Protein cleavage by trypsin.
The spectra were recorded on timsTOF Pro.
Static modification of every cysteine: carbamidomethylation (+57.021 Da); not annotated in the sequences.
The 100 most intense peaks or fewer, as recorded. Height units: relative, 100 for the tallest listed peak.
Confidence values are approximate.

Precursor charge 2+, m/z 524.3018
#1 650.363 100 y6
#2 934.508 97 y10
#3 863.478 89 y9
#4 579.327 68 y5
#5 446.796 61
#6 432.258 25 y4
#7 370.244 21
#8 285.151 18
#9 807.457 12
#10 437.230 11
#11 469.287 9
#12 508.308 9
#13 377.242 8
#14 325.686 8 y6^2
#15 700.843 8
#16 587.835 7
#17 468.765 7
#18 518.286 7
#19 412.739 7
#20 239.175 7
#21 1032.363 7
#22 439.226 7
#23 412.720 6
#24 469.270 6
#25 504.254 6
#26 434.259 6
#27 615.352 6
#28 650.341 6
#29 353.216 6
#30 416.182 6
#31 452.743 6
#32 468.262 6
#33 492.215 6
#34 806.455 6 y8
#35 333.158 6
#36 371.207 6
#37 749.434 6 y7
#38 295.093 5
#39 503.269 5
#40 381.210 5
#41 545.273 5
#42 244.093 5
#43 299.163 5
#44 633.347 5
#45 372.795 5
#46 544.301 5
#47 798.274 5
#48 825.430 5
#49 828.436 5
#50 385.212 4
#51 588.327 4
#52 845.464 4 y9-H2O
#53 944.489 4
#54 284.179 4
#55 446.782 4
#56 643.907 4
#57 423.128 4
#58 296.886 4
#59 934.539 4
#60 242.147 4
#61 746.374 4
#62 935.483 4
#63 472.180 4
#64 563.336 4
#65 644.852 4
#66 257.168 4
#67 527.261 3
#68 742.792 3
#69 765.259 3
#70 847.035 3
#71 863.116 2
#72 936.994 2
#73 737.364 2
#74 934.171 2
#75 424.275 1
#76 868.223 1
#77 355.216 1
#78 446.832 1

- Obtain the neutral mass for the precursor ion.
  In daltons, 1046.589, from (m/z − 1.00728) × 2.

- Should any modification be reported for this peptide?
  No, there is none to report.

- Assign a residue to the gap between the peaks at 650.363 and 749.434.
  Delta = 99.071; match: valine (V) (residue mass 99.068).

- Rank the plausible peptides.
  #1 IAGGVAFGSLR [very strong]

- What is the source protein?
  Outer membrane protein, hypothetical (BruAb1_0116, F8WJU4), residues 145 to 155.

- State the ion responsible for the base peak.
  m/z 650.363 = y6; the last 6 residues (AFGSLR), charge 1+.

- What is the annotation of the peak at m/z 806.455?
  The identity of the m/z 806.455 peak is y8: the last 8 residues (GVAFGSLR), charge 1+.